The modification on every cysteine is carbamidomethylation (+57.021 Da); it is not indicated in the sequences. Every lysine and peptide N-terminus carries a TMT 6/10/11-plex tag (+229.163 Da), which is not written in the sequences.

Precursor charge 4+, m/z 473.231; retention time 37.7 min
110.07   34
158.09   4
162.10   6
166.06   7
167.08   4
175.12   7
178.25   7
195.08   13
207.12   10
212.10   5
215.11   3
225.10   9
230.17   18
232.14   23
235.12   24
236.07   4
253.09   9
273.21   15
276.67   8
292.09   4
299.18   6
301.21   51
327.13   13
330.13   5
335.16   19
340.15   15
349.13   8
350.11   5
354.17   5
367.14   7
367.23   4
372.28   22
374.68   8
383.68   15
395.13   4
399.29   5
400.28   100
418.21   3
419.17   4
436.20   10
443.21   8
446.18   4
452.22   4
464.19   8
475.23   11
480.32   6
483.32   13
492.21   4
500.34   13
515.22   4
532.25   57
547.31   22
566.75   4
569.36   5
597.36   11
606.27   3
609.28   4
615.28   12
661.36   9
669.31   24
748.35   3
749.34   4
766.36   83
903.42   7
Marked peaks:
- y1+ +R, 175.12
- y2+ +G, 232.14
- y4+ +GE, 418.21
- y5+ +G, 475.23
- y6+ +G, 532.25
- y7+ +H, 669.31
- y7++, 335.16
- y8+ +P, 766.36
- y8++, 383.68
- y9+ +H, 903.42
- y9++, 452.22
- y10+++ +D, 340.15
- y11++ +N, 566.75
- y12++ +P, 615.28
- b1+ +A, 301.21
- b2+ +V, 400.28
- b3+ +M[+15.9949], 547.31
- b4+ +N, 661.36
- y1-NH3+, 158.09
- y2-NH3+, 215.11
- y6-NH3+, 515.22
- y8-H2O+, 748.35
- y8-NH3+, 749.34
- y8-H2O++, 374.68
- y9-H2O++, 443.21
- y12-H2O++, 606.27
- b3-CH4SO+, 483.32
- b4-CH4SO+, 597.36
- a1+, 273.21
- a2+, 372.28
- internal HP-CO, 207.12
- internal NP, 212.10
- internal DH-CO, 225.10
- internal HP, 235.12
- internal DH, 253.09
- internal PND, 327.13
- internal NDH, 367.14
- internal PNDH, 464.19
- imm(H), 110.07
- intact tag, 230.17
Possible peptides:
- AVM[+15.9949]NPNDHPHGGGEGR	99%
Modified residues: oxidation on M3
Chemical formula: C74[13C]4H121N26[15N]O26S
Theoretical neutral mass: 1888.8801 Da
Intensity explained: 83%
Bond coverage: 14 of 15
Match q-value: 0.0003
Termini: one end was not made by the enzyme

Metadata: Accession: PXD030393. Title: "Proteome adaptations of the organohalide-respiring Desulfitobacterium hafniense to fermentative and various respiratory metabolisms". Taxonomy: Desulfitobacterium hafniense DCB-2. The sample: strain: DCB-2; material: cells; extract: OFF-Gel peptide fraction; fraction: 07. Protease used: trypsin. Acquired on Orbitrap Fusion Lumos with HCD.